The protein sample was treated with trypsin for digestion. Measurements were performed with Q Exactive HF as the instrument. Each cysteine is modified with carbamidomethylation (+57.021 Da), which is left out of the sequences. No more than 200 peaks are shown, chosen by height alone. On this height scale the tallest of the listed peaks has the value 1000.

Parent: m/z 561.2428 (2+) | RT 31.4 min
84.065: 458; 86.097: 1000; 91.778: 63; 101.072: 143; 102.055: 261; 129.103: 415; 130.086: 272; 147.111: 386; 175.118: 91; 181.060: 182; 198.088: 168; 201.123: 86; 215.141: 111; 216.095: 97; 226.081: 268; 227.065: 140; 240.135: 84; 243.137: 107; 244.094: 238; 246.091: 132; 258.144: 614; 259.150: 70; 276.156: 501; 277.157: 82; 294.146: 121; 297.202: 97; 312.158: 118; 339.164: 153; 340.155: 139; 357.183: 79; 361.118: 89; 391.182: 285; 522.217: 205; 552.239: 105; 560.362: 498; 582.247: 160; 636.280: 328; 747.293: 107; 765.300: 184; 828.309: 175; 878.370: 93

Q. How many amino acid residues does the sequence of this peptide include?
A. It contains 9 residues.

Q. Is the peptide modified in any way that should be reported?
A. None.

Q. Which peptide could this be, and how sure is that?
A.
  QDLENMDEK | 99%

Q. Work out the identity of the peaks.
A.
ion	m/z
L/I immonium	86.097
a1	101.072
E immonium	102.055
y1-H2O	129.103
y1-NH3	130.086
y1	147.111
a2	216.095
b2-H2O	226.081
b2-NH3	227.065
b2	244.094
int. NM	246.091
y2-H2O	258.144
y2-H2O iso1	259.150
y2	276.156
y2 iso1	277.157
b3-H2O	339.164
b3-NH3	340.155
b3	357.183
int. NMD	361.118
y3	391.182
y4	522.217
p-H2O^2	552.239
b5-H2O	582.247
y6-H2O	747.293
y6	765.300
b7-H2O	828.309

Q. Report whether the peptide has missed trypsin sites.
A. Zero missed sites.

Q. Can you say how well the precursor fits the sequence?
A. Using the theoretical m/z of 561.2426, one obtains an error of +0.4 ppm.

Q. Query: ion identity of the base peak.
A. m/z 86.097 is identified as L/I immonium, representing the immonium ion of leucine or isoleucine.

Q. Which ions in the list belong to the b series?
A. b2 and b3.